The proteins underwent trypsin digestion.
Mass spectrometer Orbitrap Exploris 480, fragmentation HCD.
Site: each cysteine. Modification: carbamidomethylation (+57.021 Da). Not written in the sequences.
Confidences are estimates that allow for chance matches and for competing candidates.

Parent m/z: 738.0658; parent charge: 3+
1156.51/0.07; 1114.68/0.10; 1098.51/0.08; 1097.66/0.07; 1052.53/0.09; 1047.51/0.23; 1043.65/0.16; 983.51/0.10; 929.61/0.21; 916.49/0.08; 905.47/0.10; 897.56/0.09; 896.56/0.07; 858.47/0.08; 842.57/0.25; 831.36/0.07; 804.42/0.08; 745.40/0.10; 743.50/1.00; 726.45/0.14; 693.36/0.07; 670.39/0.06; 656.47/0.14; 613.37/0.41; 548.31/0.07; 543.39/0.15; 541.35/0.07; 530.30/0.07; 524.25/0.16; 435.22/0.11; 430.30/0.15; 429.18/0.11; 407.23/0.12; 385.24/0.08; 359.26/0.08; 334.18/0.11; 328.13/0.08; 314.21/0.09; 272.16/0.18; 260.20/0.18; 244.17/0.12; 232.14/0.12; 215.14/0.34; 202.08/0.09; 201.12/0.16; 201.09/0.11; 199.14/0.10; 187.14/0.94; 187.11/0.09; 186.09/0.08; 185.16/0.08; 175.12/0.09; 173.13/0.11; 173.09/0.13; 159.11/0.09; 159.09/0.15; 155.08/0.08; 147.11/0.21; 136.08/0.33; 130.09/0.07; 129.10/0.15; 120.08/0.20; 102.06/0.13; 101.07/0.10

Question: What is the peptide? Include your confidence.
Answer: TIGYLYNSGEANSVSLLAVLK, near certain, 99%

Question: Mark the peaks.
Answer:
ion	m/z
y1	147.11
y2	260.20
y3	359.26
y4	430.30
y5	543.39
y6	656.47
y7	743.50
y8	842.57
y9	929.61
y10	1043.65
y11	1114.68
b2	215.14
b3	272.16
b4	435.22
b5	548.31
b10	1098.51
y1-H2O	129.10
y1-NH3	130.09
y11-NH3	1097.66
y12-H2O(2+)	613.37
b5-H2O	530.30
b6-H2O	693.36
a2	187.14
a3	244.17
a4	407.23
int(SV-CO)	159.11
int(EA-CO)	173.09
int(SL-CO)	173.13
int(AN)	186.09
int(SV)	187.11
int(EA)	201.09
int(SL)	201.12
int(NS)	202.08
int(SLL)	314.21
int(IGY)	334.18
int(SLLA)	385.24
imm(E)	102.06
imm(Y)	136.08

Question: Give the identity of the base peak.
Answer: m/z 743.50 = y7; the last 7 residues (SLLAVLK), charge 1+.

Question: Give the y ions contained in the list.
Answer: y1, y2, y3, y4, y5, y6, y7, y8, y9, y10 and y11.

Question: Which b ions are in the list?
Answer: b2, b3, b4, b5 and b10.

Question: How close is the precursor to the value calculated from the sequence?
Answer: Error -1.4 ppm vs. calculated m/z 738.0668.